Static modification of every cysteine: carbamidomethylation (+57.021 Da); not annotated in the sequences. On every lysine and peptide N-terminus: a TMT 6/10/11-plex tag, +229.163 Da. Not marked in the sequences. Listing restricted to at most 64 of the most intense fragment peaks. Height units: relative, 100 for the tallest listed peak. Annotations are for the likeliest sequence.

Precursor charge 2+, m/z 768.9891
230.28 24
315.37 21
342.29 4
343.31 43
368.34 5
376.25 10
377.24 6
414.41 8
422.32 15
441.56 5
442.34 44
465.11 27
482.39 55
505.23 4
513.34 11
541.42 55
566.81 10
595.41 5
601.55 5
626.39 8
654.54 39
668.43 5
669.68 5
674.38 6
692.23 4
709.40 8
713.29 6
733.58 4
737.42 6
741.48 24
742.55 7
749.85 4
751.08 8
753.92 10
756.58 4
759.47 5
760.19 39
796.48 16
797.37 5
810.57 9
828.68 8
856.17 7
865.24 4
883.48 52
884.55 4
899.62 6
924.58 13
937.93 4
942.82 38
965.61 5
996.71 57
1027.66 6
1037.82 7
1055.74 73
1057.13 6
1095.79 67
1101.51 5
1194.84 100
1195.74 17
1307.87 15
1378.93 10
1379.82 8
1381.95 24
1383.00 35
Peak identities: {"482.39": "y4", "595.41": "y5 +I", "709.40": "y6 +N", "796.48": "y7 +S", "883.48": "y8 +S", "996.71": "y9 +I", "1095.79": "y10 +V", "1194.84": "y11 +V", "343.31": "b1 +I", "442.34": "b2 +V", "541.42": "b3 +V", "654.54": "b4 +I", "741.48": "b5 +S", "828.68": "b6 +S", "942.82": "b7 +N", "1055.74": "b8 +I", "368.34": "y3-NH3", "810.57": "b6-H2O", "924.58": "b7-H2O", "1037.82": "b8-H2O", "315.37": "a1", "414.41": "a2", "513.34": "a3", "1027.66": "a8", "760.19": "parent-H2O++", "742.55": "b5 isotope", "797.37": "y7 isotope", "884.55": "y8 isotope", "1195.74": "y11 isotope"}
Sequence: IVVISSNIPPLR (confidence 0.99)
Modifications: only the fixed ones
Molecular formula: C68[13C]4H126N17[15N]O18
Share of listed intensity explained: 73%
Bond coverage: 8 of 11
Protein: 60S ribosomal protein L30 (PAPYR_9459, A0ABQ8UCE6)
Neutral mass: 1535.964 Da

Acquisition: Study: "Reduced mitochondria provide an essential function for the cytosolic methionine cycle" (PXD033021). The sample derives from Paratrimastix pyriformis. Sample details: material: cells; tmt channels: differential centrifugation subcellular fractions (LOPIT). Protein digestion was performed with trypsin. The instrument was Orbitrap Fusion, and the fragmentation method was CID. Fragments were measured at unit resolution, so match them within 0.5 m/z.